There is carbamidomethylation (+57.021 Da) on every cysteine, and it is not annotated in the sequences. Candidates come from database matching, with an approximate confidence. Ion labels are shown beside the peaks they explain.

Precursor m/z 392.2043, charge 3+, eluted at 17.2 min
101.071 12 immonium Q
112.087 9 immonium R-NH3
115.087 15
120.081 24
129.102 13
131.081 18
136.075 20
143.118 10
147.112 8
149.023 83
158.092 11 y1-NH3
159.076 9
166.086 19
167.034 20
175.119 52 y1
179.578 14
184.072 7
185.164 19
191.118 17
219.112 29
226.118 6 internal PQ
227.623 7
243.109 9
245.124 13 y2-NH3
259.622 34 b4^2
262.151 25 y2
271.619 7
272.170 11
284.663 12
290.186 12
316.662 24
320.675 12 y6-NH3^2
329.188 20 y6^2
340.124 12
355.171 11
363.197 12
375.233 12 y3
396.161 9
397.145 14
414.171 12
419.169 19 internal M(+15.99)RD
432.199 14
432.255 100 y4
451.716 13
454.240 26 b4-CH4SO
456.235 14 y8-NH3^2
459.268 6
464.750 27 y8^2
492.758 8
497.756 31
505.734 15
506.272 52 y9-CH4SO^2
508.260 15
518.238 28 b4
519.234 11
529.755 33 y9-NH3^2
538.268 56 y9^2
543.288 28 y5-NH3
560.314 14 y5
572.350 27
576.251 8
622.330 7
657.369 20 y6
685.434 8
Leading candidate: VM(+15.99)RDPQGLSR 99%
Mods: oxidation on M2 | Chemical formula: C47H83N17O16S | Monoisotopic mass: 1173.5924 Da | Precursor mass error: -1.2 ppm | Matched intensity: 49% | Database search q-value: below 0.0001 | Observed mass: 1173.591 Da

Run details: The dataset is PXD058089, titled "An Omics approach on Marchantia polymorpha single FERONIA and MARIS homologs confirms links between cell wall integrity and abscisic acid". The sample derives from Marchantia polymorpha. Conditions of this sample: run type: fraction series; material: thallus with rhizoids; pooled conditions: Tak-1, Tak-2, Mpfer-1, Mpmri-1; extract: strong cation exchange fractionation; fraction: SCX fraction 8. Proteolysis was carried out with trypsin. Instrument and fragmentation method: Q Exactive Plus, HCD.